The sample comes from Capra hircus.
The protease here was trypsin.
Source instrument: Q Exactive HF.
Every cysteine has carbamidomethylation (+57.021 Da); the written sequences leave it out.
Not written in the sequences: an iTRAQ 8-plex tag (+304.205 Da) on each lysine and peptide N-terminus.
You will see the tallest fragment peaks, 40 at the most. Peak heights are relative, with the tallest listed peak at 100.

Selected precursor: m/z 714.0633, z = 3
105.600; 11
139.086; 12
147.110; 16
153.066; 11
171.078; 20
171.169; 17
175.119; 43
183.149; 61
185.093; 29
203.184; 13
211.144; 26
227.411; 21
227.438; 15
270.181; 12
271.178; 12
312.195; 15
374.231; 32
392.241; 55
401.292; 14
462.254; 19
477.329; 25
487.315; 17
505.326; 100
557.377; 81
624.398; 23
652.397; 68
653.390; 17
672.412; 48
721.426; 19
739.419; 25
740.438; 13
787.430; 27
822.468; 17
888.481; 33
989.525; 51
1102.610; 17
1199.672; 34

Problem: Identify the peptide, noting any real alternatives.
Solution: SLFSTTPLTTDDGVLLR
Reliability: near certain

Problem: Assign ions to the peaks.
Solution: 175.119 y1, 183.149 int PL-CO, 211.144 int PL, 270.181 int GVL, 271.178 y2-NH3, 312.195 int TPL, 392.241 b1, 401.292 y3, 477.329 a2, 487.315 b2-H2O, 505.326 b2, 557.377 y5, 624.398 a3, 652.397 b3, 672.412 y6, 721.426 b4-H2O, 739.419 b4, 787.430 y7, 822.468 b5-H2O, 888.481 y8, 989.525 y9, 1102.610 y10, 1199.672 y11

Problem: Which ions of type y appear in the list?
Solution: y1, y3, y5, y6, y7, y8, y9, y10 and y11.